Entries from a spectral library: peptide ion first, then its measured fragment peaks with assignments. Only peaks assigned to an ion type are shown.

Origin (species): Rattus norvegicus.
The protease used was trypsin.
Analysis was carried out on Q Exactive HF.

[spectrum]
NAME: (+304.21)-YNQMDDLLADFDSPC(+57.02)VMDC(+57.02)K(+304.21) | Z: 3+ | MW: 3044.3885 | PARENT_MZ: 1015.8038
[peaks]
120.08[218] (imm F)
136.08[60] (imm Y)
258.09[188] (internal PC(+57.02))
263.10[61] (internal DF)
305.21[91] (intact tag)
357.16[82] (internal PC(+57.02)V)
362.10[63] (internal MDD)
451.32[278] (y1)
468.28[100] (b1)
582.32[109] (b2)
611.35[301] (y2)
710.38[397] (b3)
726.38[342] (y3)
841.42[146] (b4)
857.42[487] (y4)
956.45[77] (b5)
1054.45[120] (b6-NH3)
1071.47[999] (b6)
1116.52[76] (y6)
1184.56[568] (b7)
1213.57[520] (y7)
1297.64[285] (b8)
1300.60[102] (y8)
1368.68[112] (b9)
1415.63[69] (y9)
1483.71[138] (b10)
Posterior probability: 0.99

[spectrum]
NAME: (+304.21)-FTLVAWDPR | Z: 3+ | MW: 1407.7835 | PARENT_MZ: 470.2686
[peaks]
120.08[26] (imm F)
143.12[24] (internal VA-CO)
158.09[17] (y1-NH3)
159.09[68] (imm W)
171.11[14] (internal VA)
175.12[131] (y1)
230.13[18] (internal AW-CO)
254.16[18] (y2-H2O)
255.15[71] (y2-NH3)
258.12[17] (internal AW)
272.17[999] (y2)
302.11[14] (internal WD)
305.21[35] (intact tag)
424.29[31] (a1)
452.28[149] (b1)
525.34[33] (a2)
535.32[168] (b2-H2O)
553.33[387] (b2)
556.25[20] (y4-NH3)
573.28[50] (y4)
638.42[80] (a3)
644.31[128] (y5)
648.40[69] (b3-H2O)
666.41[345] (b3)
737.49[12] (a4)
743.38[60] (y6)
765.48[64] (b4)
836.52[16] (b5)
Posterior probability: 0.99